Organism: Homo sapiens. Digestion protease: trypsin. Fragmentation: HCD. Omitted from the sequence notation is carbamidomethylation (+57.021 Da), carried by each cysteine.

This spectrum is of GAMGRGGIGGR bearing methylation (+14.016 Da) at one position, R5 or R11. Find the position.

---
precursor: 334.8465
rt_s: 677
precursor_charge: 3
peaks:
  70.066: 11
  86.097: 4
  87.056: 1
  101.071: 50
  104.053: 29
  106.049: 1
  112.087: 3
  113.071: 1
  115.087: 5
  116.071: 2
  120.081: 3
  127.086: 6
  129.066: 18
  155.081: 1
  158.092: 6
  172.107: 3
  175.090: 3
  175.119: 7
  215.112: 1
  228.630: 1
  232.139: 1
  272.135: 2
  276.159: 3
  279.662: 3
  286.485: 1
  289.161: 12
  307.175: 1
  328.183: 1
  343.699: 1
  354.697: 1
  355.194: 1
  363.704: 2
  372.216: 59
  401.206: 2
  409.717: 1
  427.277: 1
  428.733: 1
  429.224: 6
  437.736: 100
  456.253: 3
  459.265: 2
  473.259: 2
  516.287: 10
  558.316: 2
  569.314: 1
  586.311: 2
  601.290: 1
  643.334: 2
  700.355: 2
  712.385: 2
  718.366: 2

A modification at R5 accounts for y1 at 175.119, y3 at 289.161 and y6 at 516.287, whereas one at R11 does not. The modification is placed on R5, which gives GAMGR(me)GGIGGR.

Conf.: confident
Annotation: 86.10 (immonium L/I), 101.07 (a2), 104.05 (immonium M), 112.09 (immonium R-NH3), 129.07 (b2), 158.09 (y1-NH3), 175.12 (y1), 215.11 (y2-NH3), 232.14 (y2), 272.14 (y3-NH3), 289.16 (y3), 363.70 (y8-NH3^2), 372.22 (y8^2), 429.22 (y9-NH3^2), 437.74 (y9^2), 459.27 (y5), 473.26 (y10^2), 516.29 (y6), 601.29 (b7)